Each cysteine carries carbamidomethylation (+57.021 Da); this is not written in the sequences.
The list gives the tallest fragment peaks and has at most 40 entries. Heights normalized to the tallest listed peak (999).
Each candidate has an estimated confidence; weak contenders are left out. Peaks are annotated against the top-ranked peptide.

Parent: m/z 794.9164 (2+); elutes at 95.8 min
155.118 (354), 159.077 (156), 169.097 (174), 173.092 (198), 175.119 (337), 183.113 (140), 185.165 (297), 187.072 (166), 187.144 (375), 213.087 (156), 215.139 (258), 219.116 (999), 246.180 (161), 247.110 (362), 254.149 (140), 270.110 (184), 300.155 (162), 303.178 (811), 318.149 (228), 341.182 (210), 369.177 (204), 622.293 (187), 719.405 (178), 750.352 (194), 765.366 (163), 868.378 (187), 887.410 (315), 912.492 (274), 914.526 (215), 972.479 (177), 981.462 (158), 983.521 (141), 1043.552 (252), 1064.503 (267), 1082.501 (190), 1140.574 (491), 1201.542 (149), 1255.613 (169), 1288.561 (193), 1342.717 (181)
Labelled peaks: 246.180 [y2+ +VK] | 914.526 [y9+] | 1342.717 [y13+] | 247.110 [b2+ +M(+15.99)V] | 318.149 [b3+ +A] | 183.113 [b2-CH4SO+] | 254.149 [b3-CH4SO+] | 369.177 [b4-CH4SO+] | 219.116 [a2+] | 300.155 [ADL internal]
Proposed peptides:
1) M(+15.99)VADLEAQGLLGEVK 90%
Mods: oxidation on M1 | Monoisotopic mass: 1587.8178 Da | Precursor error: +0.3 ppm | Intensity explained: 27% | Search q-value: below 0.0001 | Taxon: Cupriavidus metallidurans | Observed mass: 1587.818 Da | Residues whose order the peaks leave open: M1-V2, D4-E6, A7-E13, V14-K15

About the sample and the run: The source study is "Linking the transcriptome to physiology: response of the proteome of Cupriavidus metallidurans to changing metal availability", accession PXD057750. Species of origin: Cupriavidus metallidurans CH34. Experimental condition: medium: Tris-buffered mineral salt medium with sodium gluconate. The digesting enzyme was trypsin. How were the spectra acquired? On Orbitrap Exploris 480, using HCD.